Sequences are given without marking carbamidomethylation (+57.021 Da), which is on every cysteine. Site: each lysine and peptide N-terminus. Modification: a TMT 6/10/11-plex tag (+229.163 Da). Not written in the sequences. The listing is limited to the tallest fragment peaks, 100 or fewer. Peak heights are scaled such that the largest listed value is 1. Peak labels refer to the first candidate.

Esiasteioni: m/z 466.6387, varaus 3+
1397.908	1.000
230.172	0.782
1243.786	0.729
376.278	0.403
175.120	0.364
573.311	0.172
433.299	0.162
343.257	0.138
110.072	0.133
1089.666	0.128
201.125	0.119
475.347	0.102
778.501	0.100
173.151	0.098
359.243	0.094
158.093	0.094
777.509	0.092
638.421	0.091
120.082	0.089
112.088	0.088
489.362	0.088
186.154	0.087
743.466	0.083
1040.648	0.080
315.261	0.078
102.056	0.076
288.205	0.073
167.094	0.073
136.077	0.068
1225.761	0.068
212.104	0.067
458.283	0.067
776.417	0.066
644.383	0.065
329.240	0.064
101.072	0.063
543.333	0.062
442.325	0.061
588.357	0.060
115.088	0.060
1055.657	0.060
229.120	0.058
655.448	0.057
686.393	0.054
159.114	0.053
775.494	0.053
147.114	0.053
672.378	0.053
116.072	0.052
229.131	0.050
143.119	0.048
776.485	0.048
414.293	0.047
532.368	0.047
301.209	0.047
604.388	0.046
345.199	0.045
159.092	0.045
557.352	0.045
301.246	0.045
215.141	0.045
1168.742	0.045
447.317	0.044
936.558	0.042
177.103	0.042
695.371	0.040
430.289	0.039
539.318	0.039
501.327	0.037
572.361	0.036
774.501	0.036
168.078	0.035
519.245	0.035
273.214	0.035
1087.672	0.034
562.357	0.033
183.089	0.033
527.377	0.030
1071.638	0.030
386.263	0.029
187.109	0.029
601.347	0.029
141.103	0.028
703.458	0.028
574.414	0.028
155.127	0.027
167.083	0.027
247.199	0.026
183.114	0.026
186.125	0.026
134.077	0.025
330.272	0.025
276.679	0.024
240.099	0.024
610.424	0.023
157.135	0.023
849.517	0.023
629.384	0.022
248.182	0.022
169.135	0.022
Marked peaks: 376.278 -> y1, 433.299 -> y2, 532.368 -> y3, 743.466 -> y5, 1055.657 -> y8, 343.257 -> b1, 442.325 -> b2, 655.448 -> b4, 629.384 -> y4-NH3, 638.421 -> b4-NH3, 849.517 -> b6-NH3, 315.261 -> a1, 1397.908 -> prec, 112.088 -> imm. R-NH3, 230.172 -> whole tag
Putative IDs:
#1 IVGRPNVGK, probability 0.50
#2 LVGRPNVGK, probability 0.50
Leucine and isoleucine cannot be told apart here.
Measured neutral mass: 1396.894 Da

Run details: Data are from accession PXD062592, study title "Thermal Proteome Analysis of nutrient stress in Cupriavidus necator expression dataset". The sample was prepared from Cupriavidus necator H16. The digesting enzyme was trypsin. The instrument used was Q Exactive. Note that fragments of known charge are reported as if singly charged.